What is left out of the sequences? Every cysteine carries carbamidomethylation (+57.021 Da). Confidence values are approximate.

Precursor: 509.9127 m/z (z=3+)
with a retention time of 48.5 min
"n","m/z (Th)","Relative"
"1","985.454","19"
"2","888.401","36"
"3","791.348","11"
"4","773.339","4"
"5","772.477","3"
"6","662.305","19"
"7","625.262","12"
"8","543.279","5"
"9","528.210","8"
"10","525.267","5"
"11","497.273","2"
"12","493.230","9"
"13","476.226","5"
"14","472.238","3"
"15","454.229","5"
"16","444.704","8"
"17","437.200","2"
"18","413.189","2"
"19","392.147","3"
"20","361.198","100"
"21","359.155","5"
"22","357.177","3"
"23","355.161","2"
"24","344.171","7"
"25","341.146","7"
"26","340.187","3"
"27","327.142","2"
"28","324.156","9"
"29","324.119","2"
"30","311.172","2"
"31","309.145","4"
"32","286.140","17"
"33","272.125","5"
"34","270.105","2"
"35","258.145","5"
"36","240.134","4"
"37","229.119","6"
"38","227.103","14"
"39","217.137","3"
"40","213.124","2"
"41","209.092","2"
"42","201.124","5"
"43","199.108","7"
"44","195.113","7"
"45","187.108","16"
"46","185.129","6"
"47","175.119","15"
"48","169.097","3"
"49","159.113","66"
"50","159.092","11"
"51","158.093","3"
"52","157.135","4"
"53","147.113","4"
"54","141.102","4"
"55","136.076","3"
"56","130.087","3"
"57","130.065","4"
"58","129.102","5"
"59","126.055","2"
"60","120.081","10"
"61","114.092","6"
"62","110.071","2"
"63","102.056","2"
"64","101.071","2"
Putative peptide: SVGDLAPPEWDWR
Assignment confidence: 0.99
Modified residues: none | Chemical formula: C70H98N18O21 | Calculated monoisotopic mass: 1526.7154 Da | Precursor error: +0.6 ppm | Intensity explained: 84% | Bonds covered: 10 of 12 | Protein's organism: Homo sapiens | Precursor neutral mass: 1526.716 Da
What each peak is:
imm. E	102.056
int(LA-CO)	157.135
y1-NH3+	158.093
imm. W	159.092
a2+	159.113
b2-H2O+	169.097
y1+	175.119
int(LA)	185.129
b2+	187.108
int(PP)	195.113
int(PE-CO)	199.108
int(DL-CO)	201.124
int(PE-H2O)	209.092
int(PE)	227.103
int(DL)	229.119
int(VGD)	272.125
int(GDL)	286.140
int(PPE)	324.156
b4-H2O+	341.146
y2-NH3+	344.171
int(GDLA)	357.177
b4+	359.155
y2+	361.198
y6++	444.704
b5-H2O+	454.229
b5+	472.238
y3+	476.226
y7++	493.230
b6-H2O+	525.267
int(PEWD)	528.210
b6+	543.279
int(PPEWD)	625.262
y4+	662.305
y5-H2O+	773.339
y5+	791.348
y6+	888.401
y7+	985.454

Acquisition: Sample species: Homo sapiens. Proteolysis was carried out with trypsin. Precursors were fragmented using HCD.